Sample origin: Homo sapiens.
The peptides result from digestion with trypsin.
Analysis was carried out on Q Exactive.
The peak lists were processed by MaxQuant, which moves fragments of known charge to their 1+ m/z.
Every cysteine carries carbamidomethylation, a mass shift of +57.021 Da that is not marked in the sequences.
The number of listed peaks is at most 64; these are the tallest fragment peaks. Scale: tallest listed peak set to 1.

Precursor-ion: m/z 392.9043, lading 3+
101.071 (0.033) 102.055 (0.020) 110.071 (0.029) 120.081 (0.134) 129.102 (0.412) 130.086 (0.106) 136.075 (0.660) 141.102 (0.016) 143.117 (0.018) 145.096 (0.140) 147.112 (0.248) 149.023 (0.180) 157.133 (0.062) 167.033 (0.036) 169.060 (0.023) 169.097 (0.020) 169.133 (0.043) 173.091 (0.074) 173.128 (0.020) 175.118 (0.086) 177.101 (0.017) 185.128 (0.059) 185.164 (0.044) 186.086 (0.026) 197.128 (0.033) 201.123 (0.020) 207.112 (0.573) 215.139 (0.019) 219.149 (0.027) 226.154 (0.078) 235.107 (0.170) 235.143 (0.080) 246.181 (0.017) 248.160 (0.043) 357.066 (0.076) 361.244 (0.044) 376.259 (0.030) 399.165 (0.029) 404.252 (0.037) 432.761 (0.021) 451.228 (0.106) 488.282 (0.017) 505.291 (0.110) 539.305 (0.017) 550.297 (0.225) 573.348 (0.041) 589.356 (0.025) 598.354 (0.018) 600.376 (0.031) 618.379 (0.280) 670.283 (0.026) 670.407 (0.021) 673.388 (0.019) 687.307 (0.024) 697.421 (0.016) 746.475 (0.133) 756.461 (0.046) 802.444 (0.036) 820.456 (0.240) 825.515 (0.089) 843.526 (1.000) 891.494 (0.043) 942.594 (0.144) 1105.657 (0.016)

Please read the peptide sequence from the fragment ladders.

The neutral mass calculated from the precursor m/z 392.9043 and charge 3+ is 1175.691 Da.

The y-ion series, read from the C-terminus, with a start of 19.018 (water plus a proton):
y1 147.112: +128.094 = K
y2 246.181: +99.069 = V
y4 404.252: +158.071 = maybe A + S, or G + T; order not shown
y5 505.291: +101.039 = T
y6 618.379: +113.088 = L/I
y7 746.475: +128.096 = K
y8 843.526: +97.051 = P
y9 942.594: +99.068 = V
y10 1105.657: +163.063 = Y
From the last y ion up to MH+: 71.04 = A

These steps get as far as AYVPKLT<gap 158.071>VK, leaving the gaps open. L stands for leucine or isoleucine, which have the same mass.

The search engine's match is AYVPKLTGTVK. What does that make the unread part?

Gap 158.071 -> GT (158.069)
Total: 1175.691 Da calculated, 1175.691 Da from the precursor.

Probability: 0.99
Assignments:
y1	147.112
y2	246.181
y4	404.252
y5	505.291
y6	618.379
y7	746.475
y8	843.526
y9	942.594
y10	1105.657
b2	235.107
y1-H2O	129.102
y1-NH3	130.086
y8-H2O	825.515
a2	207.112
VP-CO internal	169.133
TV-CO internal	173.128
VP internal	197.128
TV internal	201.123
LT internal	215.139
PK internal	226.154
YVPK internal	488.282
PKLTGT internal	598.354
immonium Y	136.075